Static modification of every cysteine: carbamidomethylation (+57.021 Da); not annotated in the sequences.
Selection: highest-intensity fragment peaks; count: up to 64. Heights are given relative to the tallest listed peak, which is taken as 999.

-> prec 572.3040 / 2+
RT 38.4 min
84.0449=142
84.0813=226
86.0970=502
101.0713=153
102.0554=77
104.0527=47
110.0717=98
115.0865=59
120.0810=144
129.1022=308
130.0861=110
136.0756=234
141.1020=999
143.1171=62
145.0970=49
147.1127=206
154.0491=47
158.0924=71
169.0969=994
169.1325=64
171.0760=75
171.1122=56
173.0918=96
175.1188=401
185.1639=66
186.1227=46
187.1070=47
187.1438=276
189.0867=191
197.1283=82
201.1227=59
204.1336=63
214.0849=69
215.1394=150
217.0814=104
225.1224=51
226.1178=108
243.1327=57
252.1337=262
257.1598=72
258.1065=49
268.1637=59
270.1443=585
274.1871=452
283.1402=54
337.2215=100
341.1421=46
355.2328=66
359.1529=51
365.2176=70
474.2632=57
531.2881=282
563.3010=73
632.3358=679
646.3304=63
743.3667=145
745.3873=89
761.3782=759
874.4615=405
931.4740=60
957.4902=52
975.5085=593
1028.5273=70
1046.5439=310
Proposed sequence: PATLETGAEVR (secure)
Chemical formula: C48H82N14O18
Precursor error: +0.3 ppm
Intensity explained: 74%
Measured neutral mass: 1142.593 Da
Residues the ladder does not order: A8-E9
Fragment annotation:
141.1020	a2
169.0969	b2
761.3782	y7
632.3358	y6
975.5085	y9
270.1443	b3
86.0970	imm. L/I
274.1871	y2
874.4615	y8
175.1188	y1
1046.5439	y10
531.2881	y5
187.1438	int(TL-CO)
252.1337	b3-H2O
215.1394	int(TL)
743.3667	y7-H2O
84.0449	imm. E-H2O
173.0918	int(AT)
197.1283	int(TL-H2O)
102.0554	imm. E
563.3010	p-H2O^2
257.1598	y2-NH3
158.0924	y1-NH3
1028.5273	y10-H2O
365.2176	b4-H2O
243.1327	int(LE)
474.2632	y4
957.4902	y9-H2O
359.1529	int(ETGA)
225.1224	int(LE-H2O)
145.0970	int(AT-CO)
258.1065	int(GAE)

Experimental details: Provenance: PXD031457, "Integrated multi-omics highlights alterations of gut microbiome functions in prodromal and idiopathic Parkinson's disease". The sample: organism: human gut metagenome; material: feces. Proteins were cut into peptides with trypsin. Mass spectrometer: Q Exactive HF.